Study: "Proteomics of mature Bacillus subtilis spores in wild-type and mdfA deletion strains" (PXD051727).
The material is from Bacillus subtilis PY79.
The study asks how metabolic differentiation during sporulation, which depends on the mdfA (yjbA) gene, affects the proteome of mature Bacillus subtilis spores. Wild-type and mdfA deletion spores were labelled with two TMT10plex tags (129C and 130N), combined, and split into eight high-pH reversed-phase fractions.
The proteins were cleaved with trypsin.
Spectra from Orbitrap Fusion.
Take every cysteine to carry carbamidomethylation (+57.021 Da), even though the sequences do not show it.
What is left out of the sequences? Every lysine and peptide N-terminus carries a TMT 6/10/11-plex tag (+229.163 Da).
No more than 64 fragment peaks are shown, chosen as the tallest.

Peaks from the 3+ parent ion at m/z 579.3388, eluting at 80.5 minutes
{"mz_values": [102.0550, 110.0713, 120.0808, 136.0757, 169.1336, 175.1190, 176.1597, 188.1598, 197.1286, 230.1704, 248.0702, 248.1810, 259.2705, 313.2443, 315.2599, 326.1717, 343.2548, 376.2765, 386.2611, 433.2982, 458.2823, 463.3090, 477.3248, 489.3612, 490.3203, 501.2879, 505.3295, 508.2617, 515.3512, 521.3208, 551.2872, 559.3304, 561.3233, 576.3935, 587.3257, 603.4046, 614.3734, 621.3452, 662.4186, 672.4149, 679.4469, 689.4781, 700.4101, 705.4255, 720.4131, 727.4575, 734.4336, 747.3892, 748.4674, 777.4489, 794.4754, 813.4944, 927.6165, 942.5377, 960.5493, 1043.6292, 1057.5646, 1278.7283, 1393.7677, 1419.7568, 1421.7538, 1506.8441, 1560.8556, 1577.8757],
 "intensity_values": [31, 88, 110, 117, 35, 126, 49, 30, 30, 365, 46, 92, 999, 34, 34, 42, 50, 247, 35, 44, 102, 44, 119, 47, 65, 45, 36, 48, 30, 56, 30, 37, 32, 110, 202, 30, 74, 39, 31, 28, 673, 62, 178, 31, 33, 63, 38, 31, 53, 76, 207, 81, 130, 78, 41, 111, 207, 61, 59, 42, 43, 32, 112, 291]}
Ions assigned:
mz,ion
175.12,y1
679.45,y3
794.48,y4
1278.73,y8
1393.77,y9
343.25,b1
458.28,b2
587.33,b3
700.41,b4
813.49,b5
942.54,b6
1057.56,b7
515.35,y2-17
662.42,y3-17
777.45,y4-17
315.26,a1
559.33,a3
672.41,a4
102.06,immonium E
120.08,immonium F
230.17,cleaved tag
Potential peptides: {"LDELLEN(deam)FKR": "near certain"}
Chemical formula: C73[13C]8H132N16[15N]2O23
Calculated monoisotopic mass: 1734.9922 Da
Intensity explained: 42%
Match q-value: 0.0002
From protein: Acireductone dioxygenase (mtnD, O31669)
Position in protein: 89-98
Precursor neutral mass: 1734.995 Da
Residues whose order the peaks leave open: F8-K9